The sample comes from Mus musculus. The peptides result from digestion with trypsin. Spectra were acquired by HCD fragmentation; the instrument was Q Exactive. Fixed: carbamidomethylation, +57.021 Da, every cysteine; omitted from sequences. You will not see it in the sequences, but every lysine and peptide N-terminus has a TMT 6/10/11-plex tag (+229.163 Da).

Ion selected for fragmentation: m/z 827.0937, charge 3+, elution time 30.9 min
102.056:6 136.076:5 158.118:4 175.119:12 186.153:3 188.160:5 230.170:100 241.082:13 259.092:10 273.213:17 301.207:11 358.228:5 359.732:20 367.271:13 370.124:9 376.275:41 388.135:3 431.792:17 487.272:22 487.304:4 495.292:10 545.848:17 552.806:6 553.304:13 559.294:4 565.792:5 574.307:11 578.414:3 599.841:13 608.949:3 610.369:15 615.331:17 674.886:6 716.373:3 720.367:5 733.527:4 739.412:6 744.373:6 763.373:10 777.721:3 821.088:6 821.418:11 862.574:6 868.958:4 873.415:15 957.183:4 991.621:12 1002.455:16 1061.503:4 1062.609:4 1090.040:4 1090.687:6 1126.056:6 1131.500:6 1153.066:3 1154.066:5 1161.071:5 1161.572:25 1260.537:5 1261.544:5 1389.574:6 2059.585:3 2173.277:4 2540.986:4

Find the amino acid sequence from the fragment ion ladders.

Given a precursor m/z of 827.0937 and a charge of 3+, the neutral mass equals 2478.259 Da.

y ions, from the C-terminus, starting at water plus a proton (19.018):
y1 376.275: +357.257 = K(+229.16)
y2 733.527: +357.252 = K(+229.16)
y3 862.574: +129.047 = E
y4 991.621: +129.047 = E
y5 1090.687: +99.066 = V
MH+ - last y ion: 1388.58 = an unread stretch

Start at 1.007 (a proton) and follow the b series from the N-terminus:
b1 301.207: +300.200 = A with the terminal +229.16
b2 358.228: +57.021 = G
b3 487.272: +129.044 = E
b4 615.331: +128.059 = Q
b5 744.373: +129.042 = E
b6 873.415: +129.042 = E
b7 1002.455: +129.040 = E
b8 1131.500: +129.045 = E
b9 1260.537: +129.037 = E
b10 1389.574: +129.037 = E

The peptide AGEQEEEEEEVEEKK is the match, with a theoretical mass of 2478.258 Da.

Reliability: 99%
What each peak is:
m/z 102.056: Imm-E
m/z 230.170: whole tag
m/z 241.082: int EE-H2O
m/z 259.092: int EE
m/z 273.213: a1
m/z 301.207: b1
m/z 358.228: b2
m/z 367.271: y2++
m/z 370.124: int EEE-H2O
m/z 376.275: y1
m/z 388.135: int EEE
m/z 431.792: y3++
m/z 487.272: b3
m/z 487.304: y4-H2O++
m/z 545.848: y5++
m/z 610.369: y6++
m/z 615.331: b4
m/z 674.886: y7++
m/z 716.373: a5
m/z 733.527: y2
m/z 739.412: y8++
m/z 744.373: b5
m/z 821.088: p-H2O+++
m/z 821.418: p-NH3+++
m/z 862.574: y3
m/z 873.415: b6
m/z 991.621: y4
m/z 1002.455: b7
m/z 1090.040: y14++
m/z 1090.687: y5
m/z 1131.500: b8
m/z 1260.537: b9
m/z 1261.544: b9 iso1
m/z 1389.574: b10